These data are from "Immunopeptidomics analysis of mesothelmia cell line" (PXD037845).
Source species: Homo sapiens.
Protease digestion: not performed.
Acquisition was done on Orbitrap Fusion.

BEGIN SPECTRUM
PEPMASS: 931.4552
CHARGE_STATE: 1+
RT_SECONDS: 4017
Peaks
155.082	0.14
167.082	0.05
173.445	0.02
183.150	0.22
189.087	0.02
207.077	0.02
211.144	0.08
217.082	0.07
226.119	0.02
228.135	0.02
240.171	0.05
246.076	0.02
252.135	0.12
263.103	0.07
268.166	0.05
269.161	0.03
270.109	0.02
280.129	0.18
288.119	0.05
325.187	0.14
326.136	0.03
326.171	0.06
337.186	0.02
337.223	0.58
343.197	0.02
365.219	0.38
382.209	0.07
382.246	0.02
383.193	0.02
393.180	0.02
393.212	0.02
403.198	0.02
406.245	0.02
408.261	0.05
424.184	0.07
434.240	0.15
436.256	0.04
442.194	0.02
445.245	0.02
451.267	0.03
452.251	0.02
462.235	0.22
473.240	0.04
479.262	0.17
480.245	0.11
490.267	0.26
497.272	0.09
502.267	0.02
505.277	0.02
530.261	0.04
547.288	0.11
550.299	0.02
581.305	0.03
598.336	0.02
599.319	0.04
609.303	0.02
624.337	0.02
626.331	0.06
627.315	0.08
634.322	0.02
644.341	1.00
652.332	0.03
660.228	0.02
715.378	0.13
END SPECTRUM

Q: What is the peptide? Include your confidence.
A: SEAPGPINF
Chance of being right: 99%

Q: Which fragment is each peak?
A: 189.087 -> a2+ | 217.082 -> b2+ | 226.119 -> internal APG | 252.135 -> internal PGP | 268.166 -> internal GPI | 280.129 -> y2+ | 288.119 -> b3+ | 325.187 -> internal PIN | 365.219 -> internal PGPI | 382.209 -> internal GPIN | 393.212 -> y3+ | 424.184 -> b5-H2O+ | 442.194 -> b5+ | 473.240 -> y4-NH3+ | 479.262 -> internal PGPIN | 490.267 -> y4+ | 530.261 -> y5-NH3+ | 547.288 -> y5+ | 624.337 -> a7+ | 627.315 -> y6-NH3+ | 634.322 -> b7-H2O+ | 644.341 -> y6+ | 652.332 -> b7+ | 715.378 -> y7+

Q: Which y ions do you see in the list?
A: y2, y3, y4, y5, y6 and y7.